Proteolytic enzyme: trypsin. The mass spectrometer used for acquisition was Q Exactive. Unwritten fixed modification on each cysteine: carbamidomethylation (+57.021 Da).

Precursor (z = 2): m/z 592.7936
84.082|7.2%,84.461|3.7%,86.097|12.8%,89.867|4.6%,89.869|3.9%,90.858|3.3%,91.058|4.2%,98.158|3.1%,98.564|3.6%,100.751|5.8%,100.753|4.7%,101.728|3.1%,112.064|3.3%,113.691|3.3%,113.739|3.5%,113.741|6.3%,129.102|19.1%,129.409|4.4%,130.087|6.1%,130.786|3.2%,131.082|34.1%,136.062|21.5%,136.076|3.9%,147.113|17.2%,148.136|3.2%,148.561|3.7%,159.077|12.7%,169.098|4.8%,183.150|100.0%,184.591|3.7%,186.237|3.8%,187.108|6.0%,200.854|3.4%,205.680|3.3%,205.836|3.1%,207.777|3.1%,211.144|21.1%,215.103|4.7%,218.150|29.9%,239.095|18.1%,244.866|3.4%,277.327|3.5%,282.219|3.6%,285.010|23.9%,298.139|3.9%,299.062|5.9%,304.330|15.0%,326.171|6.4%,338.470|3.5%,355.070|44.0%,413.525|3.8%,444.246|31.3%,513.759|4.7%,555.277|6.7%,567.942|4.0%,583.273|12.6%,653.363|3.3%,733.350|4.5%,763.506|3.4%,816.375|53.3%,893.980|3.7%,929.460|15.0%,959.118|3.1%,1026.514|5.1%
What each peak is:
84.082: imm K-NH3
86.097: imm L/I
129.102: y1-H2O
130.087: y1-NH3
131.082: a2
147.113: y1
159.077: b2
218.150: y2
298.139: int. PEA
326.171: int. PID
444.246: y4
513.759: y9 2+
555.277: y5-NH3
583.273: int. PIDEQ
816.375: y7
929.460: y8
1026.514: y9
First choice: SAPIDEQPEAK (high, 99%)
Molecular formula: C50H81N13O20; Error: +0.5 ppm; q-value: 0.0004; Precursor neutral mass: 1183.573 Da; Order not fixed by the main ion series: S1-A2, D5-Q7, P8-E9